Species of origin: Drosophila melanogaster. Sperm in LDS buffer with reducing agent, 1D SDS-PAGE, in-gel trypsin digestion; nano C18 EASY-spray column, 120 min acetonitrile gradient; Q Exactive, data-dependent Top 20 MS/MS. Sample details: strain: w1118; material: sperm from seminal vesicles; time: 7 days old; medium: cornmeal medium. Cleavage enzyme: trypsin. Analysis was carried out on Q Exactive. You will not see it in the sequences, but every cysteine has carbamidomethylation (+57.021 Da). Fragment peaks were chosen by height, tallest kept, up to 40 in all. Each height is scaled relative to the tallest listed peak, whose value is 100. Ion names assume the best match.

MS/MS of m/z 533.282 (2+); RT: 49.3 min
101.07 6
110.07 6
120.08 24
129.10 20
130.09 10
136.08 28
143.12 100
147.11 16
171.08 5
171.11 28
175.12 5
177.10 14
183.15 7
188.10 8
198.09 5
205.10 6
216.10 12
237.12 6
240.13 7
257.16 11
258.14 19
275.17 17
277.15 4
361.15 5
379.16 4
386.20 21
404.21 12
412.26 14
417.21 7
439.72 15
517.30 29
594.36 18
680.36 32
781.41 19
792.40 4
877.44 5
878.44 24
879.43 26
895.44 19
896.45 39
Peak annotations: y1 +K = 147.11, y2 +Q = 275.17, y3 +E = 404.21, y4 +L = 517.30, y5 +Y = 680.36, y6 +T = 781.41, y7 +N = 895.44, b2 +GL = 171.11, b4 +NT = 386.20, y1-H2O = 129.10, y1-NH3 = 130.09, y2-NH3 = 258.14, y7-H2O = 877.44, a2 = 143.12, a3 = 257.16, int(NT-CO) = 188.10, int(NT-H2O) = 198.09, int(NT) = 216.10, int(YL) = 277.15, int(NTY-H2O) = 361.15, int(NTY) = 379.16, imm. Q = 101.07, imm. Y = 136.08
Proposed peptide: GLNTYLEQK
Match confidence: 99%
Elemental formula: C47H76N12O16; Monoisotopic mass: 1064.5502 Da; Share of listed intensity explained: 65%; Bonds covered: 7 of 8; Organism: Drosophila melanogaster